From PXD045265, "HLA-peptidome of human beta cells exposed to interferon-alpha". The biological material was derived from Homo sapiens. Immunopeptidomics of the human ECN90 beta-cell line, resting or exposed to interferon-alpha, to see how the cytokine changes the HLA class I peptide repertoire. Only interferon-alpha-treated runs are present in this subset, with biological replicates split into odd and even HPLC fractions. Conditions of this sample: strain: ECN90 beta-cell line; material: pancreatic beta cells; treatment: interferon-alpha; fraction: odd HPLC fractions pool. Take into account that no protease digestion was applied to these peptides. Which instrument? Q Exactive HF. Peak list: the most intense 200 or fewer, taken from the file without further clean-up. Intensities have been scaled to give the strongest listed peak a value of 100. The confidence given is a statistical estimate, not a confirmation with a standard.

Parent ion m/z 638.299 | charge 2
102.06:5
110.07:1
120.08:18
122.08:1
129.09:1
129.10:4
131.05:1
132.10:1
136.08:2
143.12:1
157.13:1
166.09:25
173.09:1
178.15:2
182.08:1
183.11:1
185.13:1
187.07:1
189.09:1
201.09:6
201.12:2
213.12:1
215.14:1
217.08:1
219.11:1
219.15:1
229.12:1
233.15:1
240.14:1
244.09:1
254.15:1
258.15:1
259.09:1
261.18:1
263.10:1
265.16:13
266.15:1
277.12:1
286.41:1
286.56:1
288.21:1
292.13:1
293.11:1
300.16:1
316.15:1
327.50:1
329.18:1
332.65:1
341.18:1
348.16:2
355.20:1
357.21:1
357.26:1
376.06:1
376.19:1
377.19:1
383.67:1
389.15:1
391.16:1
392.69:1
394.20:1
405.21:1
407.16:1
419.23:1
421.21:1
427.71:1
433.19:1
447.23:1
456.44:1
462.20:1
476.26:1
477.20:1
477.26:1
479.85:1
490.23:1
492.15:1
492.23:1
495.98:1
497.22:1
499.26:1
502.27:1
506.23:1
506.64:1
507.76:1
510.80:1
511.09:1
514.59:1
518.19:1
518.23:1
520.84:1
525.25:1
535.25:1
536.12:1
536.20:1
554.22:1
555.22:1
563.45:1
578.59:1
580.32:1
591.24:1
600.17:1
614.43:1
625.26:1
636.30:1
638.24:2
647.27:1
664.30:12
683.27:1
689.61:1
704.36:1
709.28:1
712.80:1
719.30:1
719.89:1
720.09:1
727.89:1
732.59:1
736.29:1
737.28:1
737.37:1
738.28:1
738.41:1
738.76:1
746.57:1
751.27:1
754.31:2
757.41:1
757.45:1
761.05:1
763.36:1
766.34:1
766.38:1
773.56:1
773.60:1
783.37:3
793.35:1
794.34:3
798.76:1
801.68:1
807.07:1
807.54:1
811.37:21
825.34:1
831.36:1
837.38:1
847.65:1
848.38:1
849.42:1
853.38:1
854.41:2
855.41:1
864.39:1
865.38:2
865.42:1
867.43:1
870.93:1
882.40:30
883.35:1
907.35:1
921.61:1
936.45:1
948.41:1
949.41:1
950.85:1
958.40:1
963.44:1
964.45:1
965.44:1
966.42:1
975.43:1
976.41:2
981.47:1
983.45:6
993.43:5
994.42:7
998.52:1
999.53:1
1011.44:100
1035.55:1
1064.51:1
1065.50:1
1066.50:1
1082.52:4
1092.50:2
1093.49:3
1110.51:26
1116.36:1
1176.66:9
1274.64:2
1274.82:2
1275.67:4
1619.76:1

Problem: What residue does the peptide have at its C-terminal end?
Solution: It is phenylalanine (F).

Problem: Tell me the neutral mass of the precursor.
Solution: M = (m/z − 1.00728) × 2 = 1274.583 Da.

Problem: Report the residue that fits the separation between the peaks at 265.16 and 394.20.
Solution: A gap of 129.04 fits glutamate (E), residue mass 129.04.

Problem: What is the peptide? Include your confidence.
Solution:
* KEYNEFAEVF	99%

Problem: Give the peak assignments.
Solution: 102.06 = Imm-E; 120.08 = Imm-F; 136.08 = Imm-Y; 166.09 = y1; 173.09 = internal AE-28; 201.09 = internal AE; 201.12 = internal EV-28; 219.11 = internal FA; 229.12 = internal EV; 240.14 = b2-18; 244.09 = internal NE; 258.15 = b2; 265.16 = y2; 277.12 = internal EF; 293.11 = internal EY; 300.16 = internal AEV; 332.65 = b5^2+; 348.16 = internal EFA; 376.19 = y3-18; 377.19 = y3-18 iso1; 389.15 = internal EYN-18; 391.16 = internal NEF; 394.20 = y3; 407.16 = internal EYN; 421.21 = b3; 433.19 = b7-17^2+; 447.23 = y4-18; 462.20 = internal NEFA; 477.20 = internal EFAE; 497.22 = b8-18^2+; 506.23 = b8^2+; 518.23 = b4-17; 535.25 = b4; 536.20 = internal EYNE; 554.22 = internal YNEF; 636.30 = a5; 647.27 = b5-17; 664.30 = b5; 783.37 = a6; 793.35 = b6-18; 794.34 = b6-17; 811.37 = b6; 837.38 = y7-18; 854.41 = a7; 855.41 = a7 iso1; 864.39 = b7-18; 865.38 = b7-17; 882.40 = b7; 983.45 = a8; 993.43 = b8-18; 994.42 = b8-17; 1011.44 = b8; 1082.52 = a9; 1092.50 = b9-18; 1093.49 = b9-17; 1110.51 = b9